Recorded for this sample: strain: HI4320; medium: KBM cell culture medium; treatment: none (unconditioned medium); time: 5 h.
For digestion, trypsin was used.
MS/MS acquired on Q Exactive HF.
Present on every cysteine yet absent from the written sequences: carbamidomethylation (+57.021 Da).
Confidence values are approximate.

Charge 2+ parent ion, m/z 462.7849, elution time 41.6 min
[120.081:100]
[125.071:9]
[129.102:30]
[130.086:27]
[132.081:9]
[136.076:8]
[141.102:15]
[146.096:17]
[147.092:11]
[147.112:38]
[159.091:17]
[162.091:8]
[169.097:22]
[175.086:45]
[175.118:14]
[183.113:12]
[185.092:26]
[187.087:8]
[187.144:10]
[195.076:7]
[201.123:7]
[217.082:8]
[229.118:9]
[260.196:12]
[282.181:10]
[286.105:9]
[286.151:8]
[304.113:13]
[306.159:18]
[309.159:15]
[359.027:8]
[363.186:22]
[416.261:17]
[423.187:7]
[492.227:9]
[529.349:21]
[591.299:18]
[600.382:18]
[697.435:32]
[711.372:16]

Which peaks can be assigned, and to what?
y1+	175.118
y3-NH3+	286.151
y4+	416.261
y5+	529.349
y6+	600.382
y7+	697.435

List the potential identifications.
INPAIIAGR
Estimated probability: 99%

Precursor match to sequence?
The m/z calculates to 462.7849, so the error is 0.0 ppm.

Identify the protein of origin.
Phage-related protein (PMI3496, B4F2R2, Proteus mirabilis), residues 364 to 372.